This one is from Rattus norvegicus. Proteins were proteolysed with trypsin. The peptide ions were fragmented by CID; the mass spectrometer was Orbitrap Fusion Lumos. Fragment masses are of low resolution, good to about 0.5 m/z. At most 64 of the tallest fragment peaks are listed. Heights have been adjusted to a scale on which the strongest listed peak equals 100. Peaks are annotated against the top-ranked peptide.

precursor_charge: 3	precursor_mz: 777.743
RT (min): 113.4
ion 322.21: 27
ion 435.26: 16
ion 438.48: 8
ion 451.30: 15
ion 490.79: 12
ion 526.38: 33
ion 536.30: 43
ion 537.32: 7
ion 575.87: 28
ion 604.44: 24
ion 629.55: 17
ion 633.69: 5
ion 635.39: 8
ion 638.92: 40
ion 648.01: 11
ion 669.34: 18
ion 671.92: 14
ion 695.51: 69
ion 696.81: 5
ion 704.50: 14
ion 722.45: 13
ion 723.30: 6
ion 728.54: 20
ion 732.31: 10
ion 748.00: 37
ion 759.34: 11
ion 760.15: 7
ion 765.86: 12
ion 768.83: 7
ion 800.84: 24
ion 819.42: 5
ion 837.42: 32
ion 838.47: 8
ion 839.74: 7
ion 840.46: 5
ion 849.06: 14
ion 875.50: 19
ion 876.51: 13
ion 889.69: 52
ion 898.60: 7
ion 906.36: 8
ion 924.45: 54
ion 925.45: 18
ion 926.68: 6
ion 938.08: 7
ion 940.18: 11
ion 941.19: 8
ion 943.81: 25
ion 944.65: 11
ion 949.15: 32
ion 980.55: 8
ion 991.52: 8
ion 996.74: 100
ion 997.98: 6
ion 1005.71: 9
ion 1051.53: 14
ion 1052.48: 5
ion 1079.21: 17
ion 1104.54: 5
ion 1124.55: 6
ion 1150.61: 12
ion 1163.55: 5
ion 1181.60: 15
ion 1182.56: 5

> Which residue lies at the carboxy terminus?
Residue: arginine (R).

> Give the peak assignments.
322.21,y2
435.26,y3
526.38,b7 2+
536.30,y4
537.32,y4 M+1
604.44,b9 2+
635.39,y5
638.92,b10-H2O 2+
648.01,b10 2+
669.34,b3
695.51,b11-H2O 2+
704.50,b11 2+
722.45,y6
723.30,y6 M+1
748.00,b12 2+
819.42,y7-H2O
837.42,y7
838.47,y7 M+1
849.06,b14 2+
889.69,b15-H2O 2+
898.60,b15 2+
906.36,y8-H2O
924.45,y8
925.45,y8 M+1
940.18,b16-H2O 2+
949.15,b16 2+
980.55,b6
996.74,b17-H2O 2+
1005.71,b17 2+
1051.53,b7
1052.48,b7 M+1
1079.21,b18 2+
1124.55,y10
1150.61,b8
1163.55,y11-H2O
1181.60,y11
1182.56,y11 M+1

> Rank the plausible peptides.
1) (+304.21)-NSYPDVAVGSLSDSVTIFR 0.99